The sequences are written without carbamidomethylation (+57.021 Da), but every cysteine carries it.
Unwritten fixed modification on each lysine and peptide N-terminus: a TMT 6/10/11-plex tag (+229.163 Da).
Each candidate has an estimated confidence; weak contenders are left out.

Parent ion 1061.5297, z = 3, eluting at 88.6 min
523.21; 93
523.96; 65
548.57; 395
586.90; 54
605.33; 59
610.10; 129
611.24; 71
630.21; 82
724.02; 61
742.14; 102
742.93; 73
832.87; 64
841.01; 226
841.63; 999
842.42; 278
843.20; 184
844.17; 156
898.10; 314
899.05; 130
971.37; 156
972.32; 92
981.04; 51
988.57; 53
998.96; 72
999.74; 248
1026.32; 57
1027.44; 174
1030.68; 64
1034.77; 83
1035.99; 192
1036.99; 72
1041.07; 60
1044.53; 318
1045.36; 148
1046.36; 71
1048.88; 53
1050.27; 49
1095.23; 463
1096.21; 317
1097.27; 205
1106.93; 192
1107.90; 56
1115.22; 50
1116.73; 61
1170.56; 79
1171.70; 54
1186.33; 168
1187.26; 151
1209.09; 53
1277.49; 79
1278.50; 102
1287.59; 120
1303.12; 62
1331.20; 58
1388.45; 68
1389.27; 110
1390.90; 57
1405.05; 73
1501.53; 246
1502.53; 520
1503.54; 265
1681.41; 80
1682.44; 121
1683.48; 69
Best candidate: SEIANVQSGAN(deam)SLPCSELPCDLSFK
Confidence: moderate
Alternative assignments: SEIAN(deam)VQSGANSLPCSELPCDLSFK (very weak)
The fragments leave the site open.
Source protein: Reticulon-4 (Rtn4, Q99P72)
Residues: 870-894
Observed mass: 3181.567 Da
Fragment matches for the first candidate: 523.21 [y2+], 548.57 [y7++], 610.10 [y3+], 630.21 [b4+], 742.14 [b13-H2O++], 841.63 [y12++], 898.10 [y13++], 971.37 [b7+], 972.32 [b7+ isotope], 998.96 [y15++], 1034.77 [y16++], 1044.53 [b18++], 1095.23 [y7+], 1096.21 [y7+ isotope], 1106.93 [y18++], 1115.22 [b9+], 1170.56 [y19++], 1186.33 [b10+], 1187.26 [b10+ isotope], 1388.45 [b12+], 1501.53 [b13+], 1681.41 [y12+]

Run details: The biological material was derived from Mus musculus. Enzyme used for proteolysis: trypsin. The peptide ions were fragmented by CID. MS2 resolution: low (0.5 m/z tolerance).